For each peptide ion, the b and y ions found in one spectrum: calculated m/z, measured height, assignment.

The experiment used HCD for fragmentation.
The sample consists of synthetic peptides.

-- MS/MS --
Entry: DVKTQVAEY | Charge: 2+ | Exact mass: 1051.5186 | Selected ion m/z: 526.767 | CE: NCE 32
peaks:
182.08,100.0 <y1+>
215.10,8.6 <b2+>
286.66,5.2 <b5++>
311.12,6.2 <y2+>
336.19,4.6 <b6++>
343.20,4.9 <b3+>
371.71,2.5 <b7++>
382.16,2.4 <y3+>
444.25,6.3 <b4+>
572.30,45.8 <b5+>
671.37,41.1 <b6+>
742.41,20.5 <b7+>
838.43,18.7 <y7+>
871.45,11.2 <b8+>

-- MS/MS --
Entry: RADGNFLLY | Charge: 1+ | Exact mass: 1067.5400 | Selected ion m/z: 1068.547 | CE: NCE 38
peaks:
182.08,1.6 <y1+>
228.15,14.8 <b2+>
295.17,3.1 <y2+>
343.17,100.0 <b3+>
400.19,15.5 <b4+>
514.24,12.3 <b5+>
661.31,11.5 <b6+>
774.39,12.0 <b7+>
887.47,8.1 <b8+>

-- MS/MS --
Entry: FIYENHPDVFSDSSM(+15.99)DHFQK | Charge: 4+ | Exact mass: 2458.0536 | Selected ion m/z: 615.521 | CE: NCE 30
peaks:
147.11,21.9 <y1+>
187.10,1.9 <y4+++>
261.16,40.6 <b2+>
275.17,9.0 <y2+>
280.15,5.5 <y4++>
411.18,2.3 <y6++>
422.24,16.4 <y3+>
454.70,7.9 <y7++>
498.22,25.2 <y8++>
552.57,5.1 <y14+++>
555.73,10.1 <y9++>
559.30,14.5 <y4+>
599.25,13.3 <y10++>
636.27,9.0 <y16+++>
672.78,8.1 <y11++>
674.33,13.4 <y5+>
679.29,7.2 <y17+++>
679.95,5.5 <b17+++>
722.31,8.9 <y12++>
733.64,100.0 <y18+++>
771.34,8.9 <y19+++>
771.66,9.3 <b19+++>
779.83,2.5 <y13++>
804.37,2.0 <b6+>
819.86,4.8 <b14++>
821.36,11.1 <y6+>
828.35,38.5 <y14++>
896.88,2.9 <y15++>
908.39,11.4 <y7+>
953.90,5.0 <y16++>
995.43,17.2 <y8+>
1018.43,5.8 <y17++>
1019.42,2.7 <b17++>
1110.45,12.1 <y9+>
1197.48,14.4 <y10+>

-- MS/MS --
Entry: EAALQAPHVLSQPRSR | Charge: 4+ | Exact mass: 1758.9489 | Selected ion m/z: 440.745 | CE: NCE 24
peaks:
175.12,1.4 <y1+>
201.09,5.3 <b2+>
272.12,1.4 <b3+>
314.85,0.7 <y8+++>
322.19,0.6 <y5++>
360.54,45.1 <y9+++>
365.70,2.4 <y6++>
392.89,42.2 <y10+++>
416.57,93.9 <y11+++>
422.24,11.5 <y7++>
459.26,100.0 <y12+++>
471.78,13.2 <y8++>
496.95,73.5 <y13+++>
513.27,1.0 <b5+>
520.63,63.4 <y14+++>
540.31,10.4 <y9++>
544.31,5.7 <y15+++>
588.83,61.0 <y10++>
624.35,26.0 <y11++>
688.38,14.0 <y12++>

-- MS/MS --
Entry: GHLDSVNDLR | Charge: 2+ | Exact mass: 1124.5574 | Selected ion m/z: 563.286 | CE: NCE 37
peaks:
175.12,15.7 <y1+>
195.09,100.0 <b2+>
288.20,79.8 <y2+>
308.17,13.0 <b3+>
352.19,0.1 <y6++>
403.23,1.9 <y3+>
423.20,4.5 <b4+>
510.23,1.8 <b5+>
517.27,3.0 <y4+>
534.78,2.5 <y9++>
609.30,0.8 <b6+>
616.34,3.5 <y5+>
703.37,29.0 <y6+>
723.34,0.6 <b7+>
818.40,32.3 <y7+>
838.37,1.3 <b8+>
931.48,35.8 <y8+>

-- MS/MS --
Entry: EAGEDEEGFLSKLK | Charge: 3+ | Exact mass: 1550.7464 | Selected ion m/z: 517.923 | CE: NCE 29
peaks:
147.11,14.3 <y1+>
201.09,4.4 <b2+>
238.17,3.4 <y4++>
258.11,3.4 <b3+>
260.20,11.7 <y2+>
294.71,5.9 <y5++>
368.24,4.3 <y6++>
388.29,6.5 <y3+>
396.75,12.6 <y7++>
461.27,13.3 <y8++>
475.32,39.7 <y4+>
502.18,0.8 <b5+>
525.80,18.4 <y9++>
583.31,100.0 <y10++>
588.41,33.5 <y5+>
631.22,2.3 <b6+>
647.83,15.0 <y11++>
676.34,77.0 <y12++>
711.86,9.3 <y13++>
735.48,10.1 <y6+>
792.50,40.3 <y7+>
817.28,1.1 <b8+>
921.54,20.5 <y8+>
1050.58,3.6 <y9+>
1165.61,5.7 <y10+>

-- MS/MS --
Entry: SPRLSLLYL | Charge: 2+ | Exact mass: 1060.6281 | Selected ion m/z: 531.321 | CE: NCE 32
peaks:
132.10,12.9 <y1+>
271.16,0.3 <b5++>
295.17,29.4 <y2+>
327.70,0.8 <b6++>
341.19,1.2 <b3+>
384.24,1.3 <b7++>
454.28,1.1 <b4+>
541.31,3.5 <b5+>
654.39,36.1 <b6+>
767.48,100.0 <b7+>
930.54,22.2 <b8+>